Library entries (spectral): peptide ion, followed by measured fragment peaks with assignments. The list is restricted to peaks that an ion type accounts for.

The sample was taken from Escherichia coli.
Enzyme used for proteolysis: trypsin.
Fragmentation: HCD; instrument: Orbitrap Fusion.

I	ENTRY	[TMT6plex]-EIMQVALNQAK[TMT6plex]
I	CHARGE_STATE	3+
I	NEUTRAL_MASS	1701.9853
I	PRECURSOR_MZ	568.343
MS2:
228.134: 30 [internal QV] / 359.219: 76 [b_1] / 376.282: 470 [y_1] / 447.319: 999 [y_2] / 472.303: 184 [b_2] / 558.351: 48 [y_3-NH3] /
575.377: 125 [y_3] / 603.343: 256 [b_3] / 616.356: 538 [y_9²⁺] / 672.393: 79 [y_4-NH3] / 689.420: 171 [y_4] / 703.407: 53 [a_4] /
731.401: 594 [b_4] / 785.477: 47 [y_5-NH3] / 802.502: 56 [y_5] / 830.470: 213 [b_5] / 901.506: 241 [b_6] / 1014.591: 31 [b_7]
How sure: almost certain, 99%

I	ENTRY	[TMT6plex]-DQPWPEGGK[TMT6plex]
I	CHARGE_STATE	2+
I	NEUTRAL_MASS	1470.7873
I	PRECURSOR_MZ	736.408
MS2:
159.091: 23 [immonium W] / 345.203: 512 [b_1] / 358.713: 53 [y_5²⁺] / 376.282: 75 [y_1] / 433.303: 54 [y_2] / 445.267: 249 [a_2] /
473.262: 509 [b_2] / 490.325: 293 [y_3] / 555.303: 30 [y_8-H2O²⁺] / 570.314: 198 [b_3] / 619.367: 76 [y_4] / 698.409: 28 [y_5-H2O] /
716.419: 999 [y_5] / 727.401: 52 [prec-H2O²⁺] / 727.893: 87 [prec-NH3²⁺] / 728.398: 311 [a_4] / 756.393: 264 [b_4] / 902.498: 133 [y_6] /
954.493: 23 [a_6] / 982.488: 68 [b_6] / 999.550: 366 [y_7] / 1109.597: 42 [y_8-H2O] / 1110.583: 121 [y_8-NH3] / 1127.609: 41 [y_8]
How sure: almost certain, 99%

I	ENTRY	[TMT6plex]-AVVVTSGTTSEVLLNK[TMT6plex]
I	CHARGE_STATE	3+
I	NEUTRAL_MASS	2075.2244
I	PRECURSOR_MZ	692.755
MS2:
350.236: 159 [y_4-NH3²⁺] / 376.281: 719 [y_1] / 400.281: 226 [b_2] / 490.324: 999 [y_2] / 499.350: 367 [b_3] / 598.418: 503 [b_4] /
603.408: 830 [y_3] / 699.465: 369 [b_5] / 716.492: 528 [y_4] / 786.498: 209 [b_6] / 815.560: 124 [y_5] / 843.518: 193 [b_7] /
944.567: 197 [b_8]
How sure: almost certain, 99%